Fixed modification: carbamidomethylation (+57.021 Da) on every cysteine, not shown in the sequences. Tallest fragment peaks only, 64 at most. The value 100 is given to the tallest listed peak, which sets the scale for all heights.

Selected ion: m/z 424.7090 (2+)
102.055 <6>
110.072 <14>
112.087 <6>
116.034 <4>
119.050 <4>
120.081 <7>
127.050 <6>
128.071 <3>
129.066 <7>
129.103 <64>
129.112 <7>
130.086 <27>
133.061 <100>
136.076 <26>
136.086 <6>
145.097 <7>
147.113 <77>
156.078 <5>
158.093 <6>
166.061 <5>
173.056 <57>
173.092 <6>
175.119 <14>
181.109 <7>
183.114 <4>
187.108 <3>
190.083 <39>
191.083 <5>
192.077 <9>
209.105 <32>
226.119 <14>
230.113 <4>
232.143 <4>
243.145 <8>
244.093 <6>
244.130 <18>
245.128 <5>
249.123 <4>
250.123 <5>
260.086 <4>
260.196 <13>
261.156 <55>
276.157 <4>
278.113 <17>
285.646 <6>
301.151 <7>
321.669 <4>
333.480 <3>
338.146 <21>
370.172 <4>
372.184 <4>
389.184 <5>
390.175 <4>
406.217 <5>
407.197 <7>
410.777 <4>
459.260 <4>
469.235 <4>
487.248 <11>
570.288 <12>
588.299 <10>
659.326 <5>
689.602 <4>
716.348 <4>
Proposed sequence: KDGSVTAGN
Conf.: 0.99
Next best: none
Modifications: none
Elemental formula: C33H57N11O15
Theoretical neutral mass: 847.4036 Da
Mass error: -0.1 ppm
Neutral mass: 847.403 Da
Specificity: one end was not made by the enzyme
Peaks accounted for: 116.034: y1-17 | 133.061: y1 | 173.056: y2-17 | 190.083: y2 | 226.119: b2-18 | 230.113: int. TAG | 244.093: y3-17 | 244.130: b2 | 260.086: int. DGS | 285.646: b6-18^2 | 301.151: b3 | 370.172: b4-18 | 459.260: a5 | 469.235: b5-18 | 487.248: b5 | 570.288: b6-18 | 588.299: b6 | 659.326: b7 | 716.348: b8

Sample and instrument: Digestion of the proteins employed trypsin. The measurements used Q Exactive HF as the mass spectrometer and HCD for fragmentation.